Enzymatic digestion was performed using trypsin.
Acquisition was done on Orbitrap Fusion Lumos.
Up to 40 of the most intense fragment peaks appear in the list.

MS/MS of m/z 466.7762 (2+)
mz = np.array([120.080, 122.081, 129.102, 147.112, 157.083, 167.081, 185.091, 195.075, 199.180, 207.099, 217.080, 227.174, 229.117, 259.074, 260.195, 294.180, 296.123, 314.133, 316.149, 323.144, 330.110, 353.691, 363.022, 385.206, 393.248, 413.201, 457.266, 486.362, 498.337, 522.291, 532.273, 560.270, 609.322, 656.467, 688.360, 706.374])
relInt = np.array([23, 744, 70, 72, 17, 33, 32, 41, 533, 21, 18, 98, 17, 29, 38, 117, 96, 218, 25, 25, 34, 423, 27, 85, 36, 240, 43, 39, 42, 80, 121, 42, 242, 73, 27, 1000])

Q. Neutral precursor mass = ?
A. Neutral mass = 2 × (m/z − 1.00728) = 931.538 Da.

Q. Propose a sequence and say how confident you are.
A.
- LIPSEVFK, 99%

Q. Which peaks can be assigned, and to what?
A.
y1: 147.11
y2: 294.18
y3: 393.25
y4: 522.29
y5: 609.32
y6: 706.37
y6^2: 353.69
b2: 227.17
y1-H2O: 129.10
y6-H2O: 688.36
a2: 199.18
int PS-H2O: 167.08
int PS: 185.09
int SE: 217.08
int EV: 229.12
int PSE-H2O: 296.12
int PSE: 314.13
int SEV: 316.15
int PSEV: 413.20
int PSEVF: 560.27
F immonium: 120.08

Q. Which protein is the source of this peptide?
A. Dynein heavy chain (SS50377_24561, A0A9P8LV32), residues 685 to 692 (other genes whose proteins hold it: 5).